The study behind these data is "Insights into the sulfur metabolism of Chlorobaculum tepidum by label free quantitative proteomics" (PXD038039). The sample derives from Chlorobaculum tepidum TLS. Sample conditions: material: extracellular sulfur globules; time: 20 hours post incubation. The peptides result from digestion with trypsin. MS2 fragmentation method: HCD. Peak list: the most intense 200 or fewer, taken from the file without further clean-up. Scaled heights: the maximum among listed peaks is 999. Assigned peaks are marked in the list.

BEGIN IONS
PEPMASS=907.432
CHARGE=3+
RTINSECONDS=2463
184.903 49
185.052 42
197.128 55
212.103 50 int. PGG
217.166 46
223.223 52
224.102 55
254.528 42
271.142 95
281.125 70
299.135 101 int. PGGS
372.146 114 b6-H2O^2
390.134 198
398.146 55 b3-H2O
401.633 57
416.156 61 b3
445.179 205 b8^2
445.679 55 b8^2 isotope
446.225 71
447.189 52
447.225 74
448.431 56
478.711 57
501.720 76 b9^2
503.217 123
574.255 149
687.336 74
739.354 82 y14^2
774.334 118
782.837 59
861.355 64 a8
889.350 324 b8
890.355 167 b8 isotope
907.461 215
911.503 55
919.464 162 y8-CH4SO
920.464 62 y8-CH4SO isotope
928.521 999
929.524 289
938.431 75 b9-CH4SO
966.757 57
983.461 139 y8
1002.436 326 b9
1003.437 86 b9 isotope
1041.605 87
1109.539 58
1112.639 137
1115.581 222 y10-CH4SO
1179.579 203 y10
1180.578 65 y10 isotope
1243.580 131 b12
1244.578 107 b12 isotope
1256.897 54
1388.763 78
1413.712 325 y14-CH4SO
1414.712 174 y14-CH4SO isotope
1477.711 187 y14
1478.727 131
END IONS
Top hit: HYDPTM[+15.9949]AGIVAAPGGSPVGSFQM[+15.9949]IER
Confidence in the match: tentative, 60%
Measured neutral mass: 2719.274 Da